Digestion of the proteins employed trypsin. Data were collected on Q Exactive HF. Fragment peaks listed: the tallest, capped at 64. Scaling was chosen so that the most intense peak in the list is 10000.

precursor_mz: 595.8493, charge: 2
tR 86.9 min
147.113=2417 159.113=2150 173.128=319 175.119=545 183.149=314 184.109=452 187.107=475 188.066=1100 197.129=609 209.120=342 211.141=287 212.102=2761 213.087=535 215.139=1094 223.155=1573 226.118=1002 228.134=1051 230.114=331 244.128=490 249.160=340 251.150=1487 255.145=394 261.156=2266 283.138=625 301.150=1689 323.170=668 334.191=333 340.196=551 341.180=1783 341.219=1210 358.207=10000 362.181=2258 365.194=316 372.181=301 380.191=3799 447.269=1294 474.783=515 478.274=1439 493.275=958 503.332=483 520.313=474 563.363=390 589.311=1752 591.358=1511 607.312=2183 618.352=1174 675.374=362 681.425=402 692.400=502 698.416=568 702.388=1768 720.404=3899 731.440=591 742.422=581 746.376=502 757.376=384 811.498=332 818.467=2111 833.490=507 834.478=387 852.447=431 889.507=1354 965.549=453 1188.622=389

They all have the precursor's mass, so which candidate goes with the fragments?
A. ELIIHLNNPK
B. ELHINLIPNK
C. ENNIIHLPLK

B, that is, ELHINLIPNK.

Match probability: 99%
Ion assignments: [(147.113, "y1"), (261.156, "y2"), (358.207, "y3"), (698.416, "y6"), (811.498, "y7"), (474.783, "y8(2+)"), (380.191, "b3"), (493.275, "b4"), (607.312, "b5"), (720.404, "b6"), (833.490, "b7"), (244.128, "y2-NH3"), (340.196, "y3-H2O"), (341.180, "y3-NH3"), (362.181, "b3-H2O"), (589.311, "b5-H2O"), (702.388, "b6-H2O"), (215.139, "a2"), (184.109, "int(PN-CO)"), (212.102, "int(PN)"), (223.155, "int(LH-CO)"), (228.134, "int(IN)"), (251.150, "int(LH)"), (341.219, "int(INL)"), (365.194, "int(HIN)"), (478.274, "int(LHIN)")]